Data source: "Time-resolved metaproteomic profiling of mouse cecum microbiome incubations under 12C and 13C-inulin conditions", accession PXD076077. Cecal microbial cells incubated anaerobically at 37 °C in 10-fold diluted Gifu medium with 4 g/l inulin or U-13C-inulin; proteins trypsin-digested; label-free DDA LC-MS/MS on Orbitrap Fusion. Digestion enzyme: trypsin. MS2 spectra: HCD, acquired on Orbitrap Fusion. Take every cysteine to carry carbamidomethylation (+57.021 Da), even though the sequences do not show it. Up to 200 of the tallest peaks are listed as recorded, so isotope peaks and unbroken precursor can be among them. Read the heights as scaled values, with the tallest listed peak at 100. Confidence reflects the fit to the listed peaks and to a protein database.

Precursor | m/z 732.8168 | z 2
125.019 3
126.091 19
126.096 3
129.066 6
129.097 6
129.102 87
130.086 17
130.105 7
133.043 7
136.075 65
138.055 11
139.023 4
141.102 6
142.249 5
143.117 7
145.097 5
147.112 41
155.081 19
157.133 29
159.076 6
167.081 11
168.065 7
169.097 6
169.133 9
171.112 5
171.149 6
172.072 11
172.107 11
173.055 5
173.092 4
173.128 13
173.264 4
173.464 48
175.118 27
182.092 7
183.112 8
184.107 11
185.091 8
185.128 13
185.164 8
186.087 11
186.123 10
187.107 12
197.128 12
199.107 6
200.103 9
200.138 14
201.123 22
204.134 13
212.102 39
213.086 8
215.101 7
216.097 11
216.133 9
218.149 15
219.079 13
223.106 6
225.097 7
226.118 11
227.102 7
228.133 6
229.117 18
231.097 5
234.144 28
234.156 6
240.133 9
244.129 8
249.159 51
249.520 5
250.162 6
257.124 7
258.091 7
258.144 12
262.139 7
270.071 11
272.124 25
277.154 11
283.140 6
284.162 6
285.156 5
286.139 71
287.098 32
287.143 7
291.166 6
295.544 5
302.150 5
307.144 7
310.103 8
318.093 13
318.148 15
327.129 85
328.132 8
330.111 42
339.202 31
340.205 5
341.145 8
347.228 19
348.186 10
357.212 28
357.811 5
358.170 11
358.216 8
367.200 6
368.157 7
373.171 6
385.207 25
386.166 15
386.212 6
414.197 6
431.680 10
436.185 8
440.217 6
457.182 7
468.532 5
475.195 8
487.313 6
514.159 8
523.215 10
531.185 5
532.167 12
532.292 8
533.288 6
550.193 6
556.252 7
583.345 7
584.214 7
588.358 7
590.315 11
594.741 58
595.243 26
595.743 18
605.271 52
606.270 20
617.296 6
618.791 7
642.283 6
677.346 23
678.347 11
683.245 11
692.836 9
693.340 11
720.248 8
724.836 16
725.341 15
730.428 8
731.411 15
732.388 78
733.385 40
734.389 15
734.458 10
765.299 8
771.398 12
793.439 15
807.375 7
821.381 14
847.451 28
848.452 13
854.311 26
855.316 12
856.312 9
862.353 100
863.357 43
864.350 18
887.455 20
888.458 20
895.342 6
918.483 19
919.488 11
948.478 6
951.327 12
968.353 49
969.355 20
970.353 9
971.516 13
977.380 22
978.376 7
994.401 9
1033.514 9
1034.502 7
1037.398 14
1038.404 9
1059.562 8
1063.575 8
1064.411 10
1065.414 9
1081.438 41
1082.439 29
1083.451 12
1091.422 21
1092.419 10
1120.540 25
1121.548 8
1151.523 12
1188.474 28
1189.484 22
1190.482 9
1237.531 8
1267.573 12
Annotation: y1 147.112, y2 204.134, y3 291.166, y4 348.186, y6 605.271, y7 765.299, y8 862.353, y8++ 431.680, y9 977.380, y10 1091.422, y11 1188.474, y11++ 594.741, b2 277.154, y1-H2O 129.102, y1-NH3 130.086, y2-H2O 186.123, y2-NH3 187.107, a2 249.159, int(PND) 327.129, int(PNDPC) 584.214, imm. C(cam) 133.043, imm. Y 136.075, y1-H2O iso1 130.105, a2 iso1 250.162, int(PND) iso1 328.132, y11++ iso1 595.243, y11++ iso2 595.743, y6 iso1 606.270, y8 iso1 863.357, y9 iso1 978.376, y10 iso1 1092.419, y11 iso1 1189.484, y11 iso2 1190.482
Plausible peptides:
- IYPNDPCPCGSGK | 99%
Chemical formula: C61H93N17O21S2
Calculated mass: 1463.6173 Da
Explained intensity: 30%
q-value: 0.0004
Order not shown by the fragments: I1-Y2, P8-C9